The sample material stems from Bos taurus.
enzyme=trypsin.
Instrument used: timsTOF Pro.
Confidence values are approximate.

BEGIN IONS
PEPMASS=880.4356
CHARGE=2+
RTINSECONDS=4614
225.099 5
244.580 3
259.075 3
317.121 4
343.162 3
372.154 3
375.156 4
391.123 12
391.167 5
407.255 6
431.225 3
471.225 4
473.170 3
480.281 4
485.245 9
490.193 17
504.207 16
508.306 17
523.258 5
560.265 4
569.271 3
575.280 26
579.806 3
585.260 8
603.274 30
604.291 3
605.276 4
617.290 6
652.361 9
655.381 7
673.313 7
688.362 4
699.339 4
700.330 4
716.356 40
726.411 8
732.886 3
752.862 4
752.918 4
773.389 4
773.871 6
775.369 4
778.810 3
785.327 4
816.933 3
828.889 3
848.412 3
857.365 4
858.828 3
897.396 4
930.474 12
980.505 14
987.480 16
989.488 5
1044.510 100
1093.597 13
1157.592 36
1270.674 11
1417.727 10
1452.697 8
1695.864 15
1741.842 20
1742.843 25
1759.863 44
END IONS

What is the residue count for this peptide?
16 residues long.

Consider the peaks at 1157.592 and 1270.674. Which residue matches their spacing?
The difference is 113.082, which corresponds to leucine or isoleucine (L/I), residue mass 113.084.

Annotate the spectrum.
y3 +FLK 407.255
y4 +T 508.306
y5 +F 655.381
y6 +A 726.411
y8 +GM(+15.99) 930.474
y9 +G 987.480
y10 +G 1044.510
y11 +I 1157.592
y12 +I 1270.674
y13 +M(+15.99) 1417.727
y14++ +E 773.871
b3 +VNE 343.162
b4 +M(+15.99) 490.193
b5 +I 603.274
b6 +I 716.356
b7 +G 773.389
y9-H2O++ 485.245
y10-CH4SO 980.505
y11-CH4SO 1093.597
b4-NH3 473.170
b5-H2O 585.260
b6-CH4SO 652.361
b6-NH3 699.339
a5 575.280
a6 688.362
precursor 1759.863
NEM(+15.99) internal 391.123
M(+15.99)IIG internal 431.225
NEM(+15.99)I internal 504.207

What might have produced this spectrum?
VNEM(+15.99)IIGGGM(+15.99)AFTFLK
Assignment confidence: almost certain

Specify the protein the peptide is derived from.
Phosphoglycerate kinase 1 (PGK1, Q3T0P6), residues 231 to 246.

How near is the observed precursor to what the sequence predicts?
Computed m/z 880.4415, giving -6.7 ppm error.

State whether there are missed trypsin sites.
The peptide contains none.

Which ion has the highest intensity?
m/z: 1044.510 | Ion: y10 | Description: the last 10 residues (GGGMAFTFLK), charge 1+